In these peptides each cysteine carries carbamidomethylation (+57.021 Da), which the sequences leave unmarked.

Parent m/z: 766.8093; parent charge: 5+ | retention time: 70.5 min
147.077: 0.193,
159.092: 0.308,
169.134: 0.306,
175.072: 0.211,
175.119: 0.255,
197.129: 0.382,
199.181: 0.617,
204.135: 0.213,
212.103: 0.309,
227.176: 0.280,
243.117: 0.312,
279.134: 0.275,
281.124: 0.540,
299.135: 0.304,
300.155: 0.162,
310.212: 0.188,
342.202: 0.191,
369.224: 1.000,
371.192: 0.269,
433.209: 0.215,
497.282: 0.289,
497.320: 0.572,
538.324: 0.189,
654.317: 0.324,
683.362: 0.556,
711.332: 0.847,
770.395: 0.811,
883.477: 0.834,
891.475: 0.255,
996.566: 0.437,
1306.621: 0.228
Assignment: SSPVIIDASTAIDAPSNLHFLATTPNSLLISWQPPR [0.90]
Formula: C173H273N45O53
Mass error: +1.3 ppm
Intensity explained: 73%
Protein match: Fibronectin (FN1, Q28377)
Fragment ions: y3 369.224 | y7 883.477 | y6 770.395 | internal-II-CO 199.181 | y5 683.362 | internal-PSN-H2O 281.124 | y8 996.566 | internal-PV 197.129 | internal-PN 212.103 | W immonium 159.092 | internal-PV-CO 169.134 | internal-PSN 299.135 | y4 497.282 | internal-II 227.176 | b4 371.192 | y1 175.119 | b2 175.072 | a2 147.077 | internal-IID 342.202 | internal-PVIID 538.324 | internal-PVI 310.212 | internal-IDA 300.155

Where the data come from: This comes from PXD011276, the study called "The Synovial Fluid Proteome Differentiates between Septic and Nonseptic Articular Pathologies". The sample comes from Equus caballus. Recorded for this sample: material: synovial fluid; health: osteochondrosis; extract: ProteoMiner low-abundance protein enrichment, on-bead tryptic digest. The protease here was trypsin. Analysis was carried out on Q Exactive.